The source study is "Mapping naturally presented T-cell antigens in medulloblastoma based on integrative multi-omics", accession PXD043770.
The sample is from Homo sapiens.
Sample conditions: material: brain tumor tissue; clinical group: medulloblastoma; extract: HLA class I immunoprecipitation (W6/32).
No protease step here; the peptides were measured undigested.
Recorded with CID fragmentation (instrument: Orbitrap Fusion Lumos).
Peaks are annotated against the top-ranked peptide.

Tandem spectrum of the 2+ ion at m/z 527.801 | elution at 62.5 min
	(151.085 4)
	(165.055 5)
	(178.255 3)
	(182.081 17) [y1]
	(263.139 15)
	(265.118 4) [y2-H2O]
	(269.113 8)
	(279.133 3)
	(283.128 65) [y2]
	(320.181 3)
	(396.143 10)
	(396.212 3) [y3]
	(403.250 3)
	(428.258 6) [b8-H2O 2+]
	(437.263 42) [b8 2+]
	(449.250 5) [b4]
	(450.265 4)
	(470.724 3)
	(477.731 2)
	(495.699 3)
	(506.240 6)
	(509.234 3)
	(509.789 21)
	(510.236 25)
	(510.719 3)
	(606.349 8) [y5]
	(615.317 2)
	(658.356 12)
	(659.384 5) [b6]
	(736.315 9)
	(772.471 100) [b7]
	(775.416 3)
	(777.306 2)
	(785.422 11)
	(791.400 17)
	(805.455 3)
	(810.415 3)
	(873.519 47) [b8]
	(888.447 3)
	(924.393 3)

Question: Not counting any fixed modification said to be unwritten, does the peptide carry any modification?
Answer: No modifications to list.

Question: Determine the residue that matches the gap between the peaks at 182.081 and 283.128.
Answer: Measured gap 101.047 versus residue mass 101.048: a match to threonine (T).

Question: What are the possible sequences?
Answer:
* HPLTPLITY [confident]

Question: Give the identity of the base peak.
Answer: The peak at m/z 772.471 is assigned to b7, which represents the first 7 residues (HPLTPLI), charge 1+.

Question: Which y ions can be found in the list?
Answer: y1, y2, y3 and y5.

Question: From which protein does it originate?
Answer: Lymphoid enhancer-binding factor 1 (LEF1, Q9UJU2), residues 152 to 160; number of other genes with the same peptide: 2.